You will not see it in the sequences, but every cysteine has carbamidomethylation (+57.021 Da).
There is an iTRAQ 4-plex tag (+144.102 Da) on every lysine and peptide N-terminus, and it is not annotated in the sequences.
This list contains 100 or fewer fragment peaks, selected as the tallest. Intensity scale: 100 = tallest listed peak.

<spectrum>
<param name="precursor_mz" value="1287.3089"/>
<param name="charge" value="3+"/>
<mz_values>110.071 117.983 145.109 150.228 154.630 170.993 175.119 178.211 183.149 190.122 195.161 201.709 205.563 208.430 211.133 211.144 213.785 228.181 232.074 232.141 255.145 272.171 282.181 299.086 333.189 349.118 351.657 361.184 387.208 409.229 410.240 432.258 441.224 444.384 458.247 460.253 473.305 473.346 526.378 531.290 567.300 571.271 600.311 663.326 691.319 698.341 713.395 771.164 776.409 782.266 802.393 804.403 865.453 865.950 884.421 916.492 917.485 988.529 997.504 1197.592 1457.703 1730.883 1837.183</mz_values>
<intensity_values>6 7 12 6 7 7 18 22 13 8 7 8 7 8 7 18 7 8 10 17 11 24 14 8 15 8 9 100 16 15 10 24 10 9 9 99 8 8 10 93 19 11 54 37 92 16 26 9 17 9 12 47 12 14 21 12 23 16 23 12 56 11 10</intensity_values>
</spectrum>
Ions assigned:
175.12 → y1 +R
272.17 → y2 +P
409.23 → y3 +H
567.30 → y5 +GT
698.34 → y6 +M
884.42 → y7 +W
997.50 → y8 +L
1197.59 → y10 +AE
1457.70 → y12 +PY
865.45 → y13(2+) +K
232.14 → b1 +S
361.18 → b2 +E
460.25 → b3 +V
531.29 → b4 +A
691.32 → b5 +C
804.40 → b6 +L
917.49 → b7 +L
988.53 → b8 +A
255.15 → y2-NH3
333.19 → a2
432.26 → a3
663.33 → a5
776.41 → a6
183.15 → int(PL-CO)
211.14 → int(PL)
232.07 → int(AC)
282.18 → int(PLA)
387.21 → int(CLL)
410.24 → int(PLAQ)
458.25 → int(ACLL)
110.07 → imm. H
145.11 → cleaved tag
865.95 → y13(2+) M+1
Best candidate: SEVACLLASSDPLAQISEDKPYAELWMGTHPR
Confidence: very strong, 99%
Mods: only the fixed ones
Theoretical neutral mass: 3858.9164 Da
Error: -3.0 ppm
Intensity explained: 74%
Backbone bonds with an ion: 18 of 31
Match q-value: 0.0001
Protein: Mannose-6-phosphate isomerase (Mpi, Q924M7)
Location: 25-56
Taxon: Mus musculus
Precursor neutral mass: 3858.905 Da

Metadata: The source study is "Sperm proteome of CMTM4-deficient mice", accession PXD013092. Species of origin: Mus musculus. Experimental condition: material: sperm; itraq mix: Cmtm4 knockout and wild type. The protease used was trypsin. Acquisition instrument: Q Exactive.